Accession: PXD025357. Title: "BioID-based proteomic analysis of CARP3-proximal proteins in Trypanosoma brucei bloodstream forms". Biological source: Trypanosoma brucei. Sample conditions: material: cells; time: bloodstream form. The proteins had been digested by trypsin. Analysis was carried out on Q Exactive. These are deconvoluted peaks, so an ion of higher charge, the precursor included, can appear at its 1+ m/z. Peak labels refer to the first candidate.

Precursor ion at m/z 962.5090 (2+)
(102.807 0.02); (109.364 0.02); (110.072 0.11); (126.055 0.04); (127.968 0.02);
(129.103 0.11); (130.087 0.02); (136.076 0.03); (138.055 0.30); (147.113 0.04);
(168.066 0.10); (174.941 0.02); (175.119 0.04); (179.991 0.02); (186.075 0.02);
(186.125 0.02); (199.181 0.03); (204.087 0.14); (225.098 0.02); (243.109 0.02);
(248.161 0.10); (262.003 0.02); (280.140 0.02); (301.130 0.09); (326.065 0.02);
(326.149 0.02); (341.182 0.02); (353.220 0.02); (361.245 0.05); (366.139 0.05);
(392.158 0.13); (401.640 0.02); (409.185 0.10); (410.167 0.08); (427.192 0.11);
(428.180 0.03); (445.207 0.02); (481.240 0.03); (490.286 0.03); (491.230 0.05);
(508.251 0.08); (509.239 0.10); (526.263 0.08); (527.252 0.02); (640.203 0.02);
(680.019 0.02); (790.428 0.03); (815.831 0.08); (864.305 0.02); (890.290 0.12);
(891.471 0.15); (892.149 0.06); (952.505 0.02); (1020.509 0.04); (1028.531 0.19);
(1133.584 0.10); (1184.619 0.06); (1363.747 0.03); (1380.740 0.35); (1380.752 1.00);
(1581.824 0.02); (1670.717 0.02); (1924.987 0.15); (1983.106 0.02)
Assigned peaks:
- y1 +K, 147.113
- y2 +T, 248.161
- y3 +I, 361.245
- y4 +E, 490.286
- y7 +SNV, 790.428
- y8 +T, 891.471
- y9 +H, 1028.531
- y11 +GV, 1184.619
- y13 +PV, 1380.752
- b3 +ANG, 243.109
- b5 +TT, 445.207
- y1-H2O, 129.103
- y1-NH3, 130.087
- y13-NH3, 1363.747
- b3-H2O, 225.098
- b4-H2O, 326.149
- b5-H2O, 427.192
- b5-NH3, 428.180
- b6-H2O, 526.263
- b6-NH3, 527.252
- int VPVG, 353.220
- Imm-H, 110.072
Best match: ANGTTVPVGVHTSNVEITK
Conf.: confident
Mods: none; Formula: C82H138N24O29; Bonds covered: 11 of 18; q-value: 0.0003; Stretches of unproven order: A1-G3, P7-V8, G9-V10, S13-V15